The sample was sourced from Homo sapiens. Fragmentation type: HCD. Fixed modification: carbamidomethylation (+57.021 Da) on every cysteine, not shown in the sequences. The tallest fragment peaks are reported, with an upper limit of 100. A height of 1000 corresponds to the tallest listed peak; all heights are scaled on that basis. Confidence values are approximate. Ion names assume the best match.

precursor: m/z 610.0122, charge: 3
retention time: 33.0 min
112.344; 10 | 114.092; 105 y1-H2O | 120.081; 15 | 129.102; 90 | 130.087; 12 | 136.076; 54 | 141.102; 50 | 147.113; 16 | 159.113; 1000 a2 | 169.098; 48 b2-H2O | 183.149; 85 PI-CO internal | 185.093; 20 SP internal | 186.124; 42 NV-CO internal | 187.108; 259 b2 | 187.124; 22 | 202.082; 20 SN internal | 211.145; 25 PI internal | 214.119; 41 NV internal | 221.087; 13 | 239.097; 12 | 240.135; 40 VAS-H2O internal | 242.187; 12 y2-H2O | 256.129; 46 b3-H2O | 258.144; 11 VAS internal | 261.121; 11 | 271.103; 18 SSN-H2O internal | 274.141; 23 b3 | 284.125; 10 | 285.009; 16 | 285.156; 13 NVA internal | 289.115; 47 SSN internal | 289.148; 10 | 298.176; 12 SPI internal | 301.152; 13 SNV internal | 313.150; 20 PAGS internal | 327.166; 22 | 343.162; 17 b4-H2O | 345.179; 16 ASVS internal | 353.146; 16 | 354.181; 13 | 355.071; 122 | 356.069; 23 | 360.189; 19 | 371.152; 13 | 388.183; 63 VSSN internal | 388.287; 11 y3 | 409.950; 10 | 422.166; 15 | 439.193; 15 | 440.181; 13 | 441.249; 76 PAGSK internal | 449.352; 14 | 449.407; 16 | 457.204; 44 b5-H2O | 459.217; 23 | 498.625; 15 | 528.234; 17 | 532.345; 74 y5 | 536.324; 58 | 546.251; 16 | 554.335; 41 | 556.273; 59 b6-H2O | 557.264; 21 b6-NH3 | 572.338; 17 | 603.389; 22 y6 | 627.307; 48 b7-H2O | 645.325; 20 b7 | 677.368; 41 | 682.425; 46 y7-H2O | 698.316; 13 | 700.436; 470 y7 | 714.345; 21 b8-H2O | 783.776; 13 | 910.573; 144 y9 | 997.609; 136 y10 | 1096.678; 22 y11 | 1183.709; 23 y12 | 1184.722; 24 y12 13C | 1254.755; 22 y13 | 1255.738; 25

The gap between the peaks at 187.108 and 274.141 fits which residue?
A gap of 87.033 fits serine (S), residue mass 87.032.

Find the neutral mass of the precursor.
1827.015 Da, found by subtracting 1.00728 from the m/z and multiplying the difference by 3.

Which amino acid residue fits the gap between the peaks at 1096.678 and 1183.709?
Taking the difference yields 87.031, in agreement with serine (S), residue mass 87.032.

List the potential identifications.
SVSSNVASVSPIPAGSKKI, probability 99%